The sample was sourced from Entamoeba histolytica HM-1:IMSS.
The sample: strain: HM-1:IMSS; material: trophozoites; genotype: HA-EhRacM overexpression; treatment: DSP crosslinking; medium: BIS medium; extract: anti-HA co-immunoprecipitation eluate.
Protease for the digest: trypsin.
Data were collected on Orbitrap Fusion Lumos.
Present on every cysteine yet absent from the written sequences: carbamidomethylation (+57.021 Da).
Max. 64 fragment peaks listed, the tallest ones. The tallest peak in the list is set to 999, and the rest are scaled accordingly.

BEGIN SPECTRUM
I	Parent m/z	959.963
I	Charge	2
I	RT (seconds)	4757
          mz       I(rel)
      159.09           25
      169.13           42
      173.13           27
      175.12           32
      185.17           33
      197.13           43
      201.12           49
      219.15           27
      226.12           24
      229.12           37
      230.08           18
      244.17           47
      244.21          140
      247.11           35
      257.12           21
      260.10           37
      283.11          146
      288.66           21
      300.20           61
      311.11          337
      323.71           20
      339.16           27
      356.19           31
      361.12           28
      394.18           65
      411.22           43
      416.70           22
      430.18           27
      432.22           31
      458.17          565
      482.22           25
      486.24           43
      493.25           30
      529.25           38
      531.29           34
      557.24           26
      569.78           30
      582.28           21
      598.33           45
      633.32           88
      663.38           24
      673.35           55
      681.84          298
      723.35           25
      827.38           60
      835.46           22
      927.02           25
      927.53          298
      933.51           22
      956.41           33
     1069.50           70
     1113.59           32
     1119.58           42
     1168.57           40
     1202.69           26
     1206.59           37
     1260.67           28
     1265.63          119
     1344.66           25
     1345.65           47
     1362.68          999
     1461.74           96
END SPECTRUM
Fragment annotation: y(12) at 1362.68, b(3) at 458.17, b(2) at 311.11, y(12)^2 at 681.84, a(2) at 283.11, y(11) at 1265.63, y(13) at 1461.74, y(11)^2 at 633.32, y(9) at 1069.50, b(3)-64 at 394.18, y(7) at 827.38, y(12)-17 at 1345.65, internal VP at 197.13, internal VP-28 at 169.13, y(10) at 1168.57, a(4) at 529.25, b(10) at 1206.59, b(2)-64 at 247.11, y(8) at 956.41, y(1) at 175.12, b(4)-64 at 493.25, a(3) at 430.18, b(4) at 557.24, y(12)-18 at 1344.66
Possible identities:
1. M(+15.99)YFVPPVLENNYGFGR (99%)
Modifications: oxidation on M1 | Cleavages seen: 10 of 15 | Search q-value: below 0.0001 | Neutral mass: 1917.911 Da | Residues whose order the peaks leave open: M1-Y2, N11-G15